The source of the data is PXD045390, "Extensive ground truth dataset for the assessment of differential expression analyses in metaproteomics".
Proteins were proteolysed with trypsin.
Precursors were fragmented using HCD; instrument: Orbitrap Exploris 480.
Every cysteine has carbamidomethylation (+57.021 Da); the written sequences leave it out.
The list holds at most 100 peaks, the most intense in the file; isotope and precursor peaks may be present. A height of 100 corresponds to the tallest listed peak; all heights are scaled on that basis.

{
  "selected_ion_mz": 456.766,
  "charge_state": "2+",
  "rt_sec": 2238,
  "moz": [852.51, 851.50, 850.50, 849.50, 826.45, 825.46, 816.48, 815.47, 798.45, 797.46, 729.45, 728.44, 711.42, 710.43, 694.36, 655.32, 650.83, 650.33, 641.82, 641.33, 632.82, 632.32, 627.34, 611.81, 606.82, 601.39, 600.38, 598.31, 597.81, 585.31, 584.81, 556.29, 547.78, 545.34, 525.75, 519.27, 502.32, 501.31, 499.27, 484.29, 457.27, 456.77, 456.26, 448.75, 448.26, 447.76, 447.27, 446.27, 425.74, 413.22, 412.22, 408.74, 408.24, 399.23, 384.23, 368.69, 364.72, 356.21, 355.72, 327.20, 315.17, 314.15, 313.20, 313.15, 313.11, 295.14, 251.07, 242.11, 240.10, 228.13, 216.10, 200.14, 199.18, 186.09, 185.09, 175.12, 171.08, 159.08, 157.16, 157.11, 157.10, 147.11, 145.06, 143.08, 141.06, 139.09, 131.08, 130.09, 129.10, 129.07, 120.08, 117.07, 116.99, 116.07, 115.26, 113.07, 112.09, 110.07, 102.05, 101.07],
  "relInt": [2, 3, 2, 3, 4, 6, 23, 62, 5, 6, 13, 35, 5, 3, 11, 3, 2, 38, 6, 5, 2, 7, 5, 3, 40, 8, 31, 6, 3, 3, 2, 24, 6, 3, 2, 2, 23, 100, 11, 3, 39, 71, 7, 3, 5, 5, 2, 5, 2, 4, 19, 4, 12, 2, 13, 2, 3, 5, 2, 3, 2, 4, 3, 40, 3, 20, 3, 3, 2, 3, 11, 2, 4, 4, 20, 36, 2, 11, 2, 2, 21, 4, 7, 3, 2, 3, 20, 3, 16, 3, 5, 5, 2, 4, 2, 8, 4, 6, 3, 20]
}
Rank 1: PSQVPTKR (prob. 0.99)
Calculated monoisotopic mass: 911.5189 Da; Matched intensity: 66%; Bond coverage: 5 of 7; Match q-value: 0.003; Termini: one end was not made by the enzyme; Stretches of unproven order: P5-K7
Explained peaks: 501.31 = y4; 456.77 = parent^2; 815.47 = y7; 313.15 = b3; 457.27 = parent^2 iso1; 175.12 = y1; 728.44 = y6; 600.38 = y5; 816.48 = y7 iso1; 502.32 = y4 iso1; 157.10 = a2; 295.14 = b3-18; 185.09 = b2; 101.07 = imm. Q; 412.22 = b4; 729.45 = y6 iso1; 384.23 = a4; 408.24 = y7^2; 216.10 = internal SQ; 601.39 = y5 iso1; 797.46 = y7-18; 798.45 = y7-17; 447.76 = parent-18^2; 448.26 = parent-18^2 iso1; 711.42 = y6-17; 356.21 = y6-17^2; 112.09 = imm. R-17; 408.74 = y7^2 iso1; 314.15 = b3 iso1; 413.22 = b4 iso1; 484.29 = y4-17; 710.43 = y6-18; 228.13 = internal QV; 364.72 = y6^2; 327.20 = internal PTK; 355.72 = y6-18^2; 200.14 = internal QV-28; 315.17 = internal SQV; 399.23 = y7-18^2; 157.11 = y1-18